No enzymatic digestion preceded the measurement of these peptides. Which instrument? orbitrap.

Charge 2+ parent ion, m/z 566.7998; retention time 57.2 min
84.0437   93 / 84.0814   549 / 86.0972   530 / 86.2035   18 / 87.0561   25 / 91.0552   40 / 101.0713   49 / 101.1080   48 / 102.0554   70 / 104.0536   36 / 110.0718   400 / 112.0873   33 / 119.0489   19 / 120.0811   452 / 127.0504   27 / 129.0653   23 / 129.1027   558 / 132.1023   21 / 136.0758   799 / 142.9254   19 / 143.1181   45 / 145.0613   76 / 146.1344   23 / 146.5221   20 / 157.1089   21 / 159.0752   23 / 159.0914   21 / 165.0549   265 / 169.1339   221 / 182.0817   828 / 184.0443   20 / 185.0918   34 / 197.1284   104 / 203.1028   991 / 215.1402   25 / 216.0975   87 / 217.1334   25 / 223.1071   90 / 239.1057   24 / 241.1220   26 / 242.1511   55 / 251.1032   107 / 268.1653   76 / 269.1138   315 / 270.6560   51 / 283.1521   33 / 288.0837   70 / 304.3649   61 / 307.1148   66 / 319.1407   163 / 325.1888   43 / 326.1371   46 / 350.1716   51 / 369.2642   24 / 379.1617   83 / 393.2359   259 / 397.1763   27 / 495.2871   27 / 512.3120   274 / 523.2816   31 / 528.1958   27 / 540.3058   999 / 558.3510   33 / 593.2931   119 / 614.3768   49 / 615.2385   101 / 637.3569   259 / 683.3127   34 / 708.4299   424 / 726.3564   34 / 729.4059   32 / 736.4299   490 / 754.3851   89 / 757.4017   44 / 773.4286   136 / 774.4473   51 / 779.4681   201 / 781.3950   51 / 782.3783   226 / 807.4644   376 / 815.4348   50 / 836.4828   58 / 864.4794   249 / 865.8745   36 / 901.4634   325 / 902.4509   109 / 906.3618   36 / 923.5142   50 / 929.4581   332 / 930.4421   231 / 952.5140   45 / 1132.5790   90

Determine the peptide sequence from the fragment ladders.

The 2+ precursor at m/z 566.7998 corresponds to a neutral mass of 1131.585 Da.

Start at 19.018 (water plus a proton) and follow the y series from the C-terminus:
y1 182.0817: +163.0639 = Y
y2 269.1138: +87.0321 = S
y3 326.1371: +57.0233 = G
y4 397.1763: +71.0392 = A
y6 593.2931: +196.1168 = possibly P + V (order not shown)
Intact peptide (MH+) less the final y ion: 539.30 = a gap, left open

The b series is read from the N-terminus and starts from a proton (1.007):
b ion 393.2359: +392.2286 = a gap, left open
b ion 540.3058: +147.0699 = F
b ion 637.3569: +97.0511 = P
b ion 736.4299: +99.0730 = V
b ion 807.4644: +71.0345 = A
b ion 864.4794: +57.0150 = G
Final b -> MH+ less water: 250.10 = possibly S + Y (order not shown)

Partial sequence: [392.2286]FPVAGSY.

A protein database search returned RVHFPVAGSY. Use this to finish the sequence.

392.2286 = RVH (calculated 392.228)
Calculated mass 1131.583 Da; observed 1131.585 Da.

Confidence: high, 99%
Annotation: y1 = 182.0817, y2 = 269.1138, y3 = 326.1371, y4 = 397.1763, y6 = 593.2931, b3 = 393.2359, b4 = 540.3058, b5 = 637.3569, b6 = 736.4299, b7 = 807.4644, b8 = 864.4794, y2-H2O = 251.1032, y4-H2O = 379.1617, b4-NH3 = 523.2816, a4 = 512.3120, a6 = 708.4299, a7 = 779.4681, internal-AG-CO = 101.0713, internal-GS-H2O = 127.0504, internal-AG = 129.0653, internal-GS = 145.0613, internal-PV-CO = 169.1339, internal-PV = 197.1284, internal-AGS = 216.0975, internal-PVA = 268.1653, internal-PVAG = 325.1888, imm. H = 110.0718, imm. R-NH3 = 112.0873, imm. F = 120.0811, imm. Y = 136.0758